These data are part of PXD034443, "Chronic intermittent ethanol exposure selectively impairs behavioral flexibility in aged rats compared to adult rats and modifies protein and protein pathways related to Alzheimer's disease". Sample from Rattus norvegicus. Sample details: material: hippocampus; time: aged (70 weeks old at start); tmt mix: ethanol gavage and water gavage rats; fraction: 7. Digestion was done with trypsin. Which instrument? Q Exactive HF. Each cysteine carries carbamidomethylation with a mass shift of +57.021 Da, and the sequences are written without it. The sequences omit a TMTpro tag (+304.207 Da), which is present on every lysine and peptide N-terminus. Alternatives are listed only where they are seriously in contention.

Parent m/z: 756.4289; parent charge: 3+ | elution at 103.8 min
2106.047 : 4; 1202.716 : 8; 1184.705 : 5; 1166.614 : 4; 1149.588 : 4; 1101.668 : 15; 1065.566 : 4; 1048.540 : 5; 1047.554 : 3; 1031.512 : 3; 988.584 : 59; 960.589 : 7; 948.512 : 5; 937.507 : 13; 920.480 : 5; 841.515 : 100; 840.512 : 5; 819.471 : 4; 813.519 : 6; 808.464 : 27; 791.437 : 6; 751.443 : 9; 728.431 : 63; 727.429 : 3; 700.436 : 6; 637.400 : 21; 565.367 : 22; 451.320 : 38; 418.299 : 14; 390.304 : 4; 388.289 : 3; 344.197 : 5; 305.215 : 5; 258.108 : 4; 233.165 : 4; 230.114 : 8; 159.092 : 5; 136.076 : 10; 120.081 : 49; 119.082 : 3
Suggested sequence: IFYLFLTQEGNWK (prob. 0.99)
Mass error: +0.1 ppm
Share of listed intensity explained: 93%
Cleavages seen: 12 of 12
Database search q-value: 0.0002
Annotation: imm F = 120.081 | imm Y = 136.076 | imm W = 159.092 | int TQ = 230.114 | int QE = 258.108 | tag ion = 305.215 | a1 = 390.304 | b1 = 418.299 | y1 = 451.320 | b2 = 565.367 | y2 = 637.400 | a3 = 700.436 | b3 = 728.431 | y3 = 751.443 | y4-NH3 = 791.437 | y4 = 808.464 | a4 = 813.519 | b4 = 841.515 | y5-NH3 = 920.480 | y5 = 937.507 | a5 = 960.589 | b5 = 988.584 | y6-H2O = 1047.554 | y6-NH3 = 1048.540 | y6 = 1065.566 | b6 = 1101.668 | y7-NH3 = 1149.588 | y7 = 1166.614 | b7-H2O = 1184.705 | b7 = 1202.716